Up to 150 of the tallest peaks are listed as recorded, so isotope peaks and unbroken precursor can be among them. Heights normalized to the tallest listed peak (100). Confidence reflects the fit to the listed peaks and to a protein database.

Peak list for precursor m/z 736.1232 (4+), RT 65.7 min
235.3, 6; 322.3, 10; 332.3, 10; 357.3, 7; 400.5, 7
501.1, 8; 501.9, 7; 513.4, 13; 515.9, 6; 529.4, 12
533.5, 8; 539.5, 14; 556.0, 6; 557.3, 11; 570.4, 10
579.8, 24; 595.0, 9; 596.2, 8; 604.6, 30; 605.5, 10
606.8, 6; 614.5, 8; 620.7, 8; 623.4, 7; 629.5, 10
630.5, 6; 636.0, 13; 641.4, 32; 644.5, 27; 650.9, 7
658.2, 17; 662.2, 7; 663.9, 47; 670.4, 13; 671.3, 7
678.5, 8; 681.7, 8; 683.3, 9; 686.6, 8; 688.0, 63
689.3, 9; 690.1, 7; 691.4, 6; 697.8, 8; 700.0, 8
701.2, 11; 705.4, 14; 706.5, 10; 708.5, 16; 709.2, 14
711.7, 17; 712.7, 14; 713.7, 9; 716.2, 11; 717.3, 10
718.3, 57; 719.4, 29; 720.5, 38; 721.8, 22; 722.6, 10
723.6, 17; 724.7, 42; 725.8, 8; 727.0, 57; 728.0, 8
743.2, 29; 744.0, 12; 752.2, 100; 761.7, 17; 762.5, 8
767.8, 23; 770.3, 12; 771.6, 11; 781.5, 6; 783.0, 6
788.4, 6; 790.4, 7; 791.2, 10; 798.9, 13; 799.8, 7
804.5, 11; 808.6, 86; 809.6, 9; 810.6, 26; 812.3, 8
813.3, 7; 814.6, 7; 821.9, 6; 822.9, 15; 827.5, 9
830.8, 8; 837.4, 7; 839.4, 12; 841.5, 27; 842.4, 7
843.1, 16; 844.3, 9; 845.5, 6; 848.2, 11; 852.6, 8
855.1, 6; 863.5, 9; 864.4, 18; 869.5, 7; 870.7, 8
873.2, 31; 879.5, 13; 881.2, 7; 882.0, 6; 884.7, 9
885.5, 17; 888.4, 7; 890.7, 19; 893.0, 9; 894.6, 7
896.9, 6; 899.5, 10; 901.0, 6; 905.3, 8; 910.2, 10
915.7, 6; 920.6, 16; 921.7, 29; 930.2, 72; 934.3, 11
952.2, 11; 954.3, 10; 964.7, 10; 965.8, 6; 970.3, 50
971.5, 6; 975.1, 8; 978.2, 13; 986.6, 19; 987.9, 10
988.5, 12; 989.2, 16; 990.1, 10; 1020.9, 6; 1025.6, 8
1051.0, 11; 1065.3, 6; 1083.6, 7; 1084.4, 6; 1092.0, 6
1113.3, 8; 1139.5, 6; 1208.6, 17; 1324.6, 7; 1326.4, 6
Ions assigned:
513.4 → b5
623.4 → b6-H2O
629.5 → y5
641.4 → b6
644.5 → y11^2+
663.9 → b12^2+
688.0 → y12^2+
720.5 → b13^2+
724.7 → y19^3+
752.2 → y13^2+
770.3 → b7
808.6 → y14^2+
841.5 → b8
842.4 → b8 13C
873.2 → y15^2+
930.2 → y16^2+
970.3 → b9
971.5 → b9 13C
986.6 → y17^2+
1051.0 → y18^2+
1083.6 → b10
1084.4 → b10 13C
Candidate peptides:
  ASIQLQEAELNEIQSETGFSHNQIVR	firm, 99%
Chemical formula: C125H201N37O45 | Monoisotopic mass: 2940.4577 Da | Precursor mass error: +2.0 ppm | Explained intensity: 33% | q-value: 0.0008 | Species: Magallana gigas | Observed mass: 2940.464 Da

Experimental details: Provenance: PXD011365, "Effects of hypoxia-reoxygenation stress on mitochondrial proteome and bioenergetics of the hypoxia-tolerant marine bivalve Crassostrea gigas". Origin (species): Magallana gigas. Sample details: material: gill mitochondria. The proteins underwent trypsin digestion. The data were collected using CID fragmentation. MS2 resolution: low (0.5 m/z tolerance).